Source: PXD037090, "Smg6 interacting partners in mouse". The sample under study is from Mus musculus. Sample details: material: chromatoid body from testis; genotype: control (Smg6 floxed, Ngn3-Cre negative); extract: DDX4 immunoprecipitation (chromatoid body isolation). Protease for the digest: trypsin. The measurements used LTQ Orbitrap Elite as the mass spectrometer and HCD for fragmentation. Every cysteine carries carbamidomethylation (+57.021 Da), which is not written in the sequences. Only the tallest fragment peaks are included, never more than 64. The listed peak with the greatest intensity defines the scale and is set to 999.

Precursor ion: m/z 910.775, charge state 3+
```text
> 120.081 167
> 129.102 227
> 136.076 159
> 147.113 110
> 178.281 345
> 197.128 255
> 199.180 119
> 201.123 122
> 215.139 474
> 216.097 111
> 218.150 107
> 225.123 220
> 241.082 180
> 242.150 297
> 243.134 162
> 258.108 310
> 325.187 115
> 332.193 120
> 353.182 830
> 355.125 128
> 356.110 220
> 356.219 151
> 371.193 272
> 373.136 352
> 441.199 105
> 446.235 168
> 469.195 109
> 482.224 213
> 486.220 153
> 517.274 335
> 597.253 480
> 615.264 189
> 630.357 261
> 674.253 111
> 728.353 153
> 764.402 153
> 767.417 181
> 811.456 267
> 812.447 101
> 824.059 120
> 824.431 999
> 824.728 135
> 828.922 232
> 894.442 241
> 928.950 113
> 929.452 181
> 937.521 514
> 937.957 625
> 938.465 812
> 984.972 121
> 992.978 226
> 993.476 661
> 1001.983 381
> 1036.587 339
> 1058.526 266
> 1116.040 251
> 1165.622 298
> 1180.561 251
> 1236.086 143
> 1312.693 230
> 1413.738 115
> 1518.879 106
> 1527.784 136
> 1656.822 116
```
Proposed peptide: ELQEDIQSMENTFEVIGHLANNAK
Confidence in the match: 0.99
Molecular formula: C116H184N32O42S; Calculated mass: 2729.2967 Da; Backbone bonds with an ion: 22 of 23; Species: Mus musculus; Order not fixed by the main ion series: E1-L2
Peak identities: 824.43 is y8; 353.18 is b3-H2O; 938.47 is y17(2+) M+1; 993.48 is y18-NH3(2+); 937.96 is y17(2+); 937.52 is y9; 597.25 is b5-H2O; 215.14 is a2; 1001.98 is y18(2+); 373.14 is internal QED; 1036.59 is y10; 517.27 is y5; 258.11 is internal QE; 1165.62 is y11; 242.15 is internal LQ; 371.19 is b3; 1058.53 is y19(2+); 630.36 is y6; 1116.04 is y20(2+); 1180.56 is y21(2+); 894.44 is y16(2+); 828.92 is y15(2+); 1312.69 is y12; 129.10 is y1-H2O; 992.98 is y18-H2O(2+); 225.12 is b2-H2O; 482.22 is b4-H2O; 615.26 is b5; 767.42 is y7; 929.45 is y17-NH3(2+); 446.24 is y4; 120.08 is Imm-F; 243.13 is b2; 764.40 is y14(2+); 486.22 is internal LQED; 728.35 is b6; 1236.09 is y22-NH3(2+); 1527.78 is y14; 355.13 is internal QED-H2O; 201.12 is y2-NH3; 332.19 is y3; 1656.82 is y15; 1413.74 is y13; 928.95 is y17-H2O(2+); 216.10 is internal QS; 147.11 is y1; 218.15 is y2